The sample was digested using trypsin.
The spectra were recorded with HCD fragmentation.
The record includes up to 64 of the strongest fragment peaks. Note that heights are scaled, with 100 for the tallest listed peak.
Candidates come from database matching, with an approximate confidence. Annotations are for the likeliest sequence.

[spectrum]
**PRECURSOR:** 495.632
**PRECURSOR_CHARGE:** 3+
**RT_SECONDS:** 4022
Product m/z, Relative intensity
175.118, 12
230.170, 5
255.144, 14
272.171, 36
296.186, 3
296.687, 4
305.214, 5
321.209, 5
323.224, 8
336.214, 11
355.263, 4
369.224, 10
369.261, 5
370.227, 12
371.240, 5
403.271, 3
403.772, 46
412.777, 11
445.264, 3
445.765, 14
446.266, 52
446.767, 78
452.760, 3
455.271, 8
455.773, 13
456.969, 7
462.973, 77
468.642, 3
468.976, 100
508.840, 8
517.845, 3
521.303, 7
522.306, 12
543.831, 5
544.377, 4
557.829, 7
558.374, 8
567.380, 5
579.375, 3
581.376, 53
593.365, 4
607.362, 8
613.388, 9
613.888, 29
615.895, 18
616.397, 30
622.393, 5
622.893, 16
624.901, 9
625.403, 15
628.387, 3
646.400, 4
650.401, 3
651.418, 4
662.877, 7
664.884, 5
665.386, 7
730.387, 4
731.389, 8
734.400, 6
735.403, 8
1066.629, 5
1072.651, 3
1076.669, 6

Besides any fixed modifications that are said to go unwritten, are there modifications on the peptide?
Yes. Mods: a TMTpro tag on the N-terminus, a TMTpro tag on K1 and phosphorylation on S2.

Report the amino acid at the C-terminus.
Arginine, written R.

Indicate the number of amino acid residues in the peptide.
Its length is 7 residues.

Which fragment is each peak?
y1 +R at 175.118, y2 +P at 272.171, y3 +V at 371.240, y5 +PL at 581.376, b1++ +[TMTpro]-K[TMTpro] at 369.261, b2++ +S[Phospho] at 452.760, b4++ +PL at 557.829, b5++ +V at 607.362, y2-NH3 at 255.144, y6-H3PO4 at 650.401, b2-H3PO4++ at 403.772, b4-H3PO4++ at 508.840, b5-H3PO4++ at 558.374, p-H3PO4+++ at 462.973, cleaved tag at 305.214

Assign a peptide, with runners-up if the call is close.
1) [TMTpro]-K[TMTpro]S[Phospho]PLVPR (firm, 99%)